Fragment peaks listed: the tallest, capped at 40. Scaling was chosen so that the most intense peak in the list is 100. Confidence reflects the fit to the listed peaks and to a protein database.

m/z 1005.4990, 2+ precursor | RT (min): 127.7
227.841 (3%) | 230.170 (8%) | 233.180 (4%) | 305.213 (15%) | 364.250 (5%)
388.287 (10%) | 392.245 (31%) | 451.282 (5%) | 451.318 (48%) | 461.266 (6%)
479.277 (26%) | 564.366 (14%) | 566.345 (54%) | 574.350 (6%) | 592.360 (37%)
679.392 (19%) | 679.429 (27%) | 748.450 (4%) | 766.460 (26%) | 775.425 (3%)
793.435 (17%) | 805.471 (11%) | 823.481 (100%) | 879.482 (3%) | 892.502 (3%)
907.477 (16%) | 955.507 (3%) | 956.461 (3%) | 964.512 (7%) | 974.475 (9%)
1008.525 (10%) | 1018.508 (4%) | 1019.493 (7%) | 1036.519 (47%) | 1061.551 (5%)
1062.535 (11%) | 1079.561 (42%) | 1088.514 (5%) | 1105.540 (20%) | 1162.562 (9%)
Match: [TMTpro]-SSLSNNEC[Trioxidation]GSLDK[TMTpro]
Chance of being right: 90%
Theoretical neutral mass: 2008.9868 Da
Matched intensity: 81%
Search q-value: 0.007
Protein: Telomere-associated protein RIF1 (RIF1, Q5UIP0)
Protein's organism: Homo sapiens
Neutral mass: 2008.983 Da
Annotated peaks:
305.213: intact tag
364.250: a1
392.245: b1
451.282: a2
451.318: y1
461.266: b2-H2O
479.277: b2
564.366: a3
566.345: y2
574.350: b3-H2O
592.360: b3
679.392: b4
679.429: y3
748.450: y4-H2O
766.460: y4
775.425: b5-H2O
793.435: b5
805.471: y5-H2O
823.481: y5
879.482: a6
907.477: b6
956.461: y6-H2O
974.475: y6
1008.525: a7
1018.508: b7-H2O
1019.493: b7-NH3
1036.519: b7

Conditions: The sample derives from Homo sapiens. Recorded for this sample: method: TMTpro 18-plex, Orbitrap HCD MS2. Protease used: trypsin. Frag. method: HCD.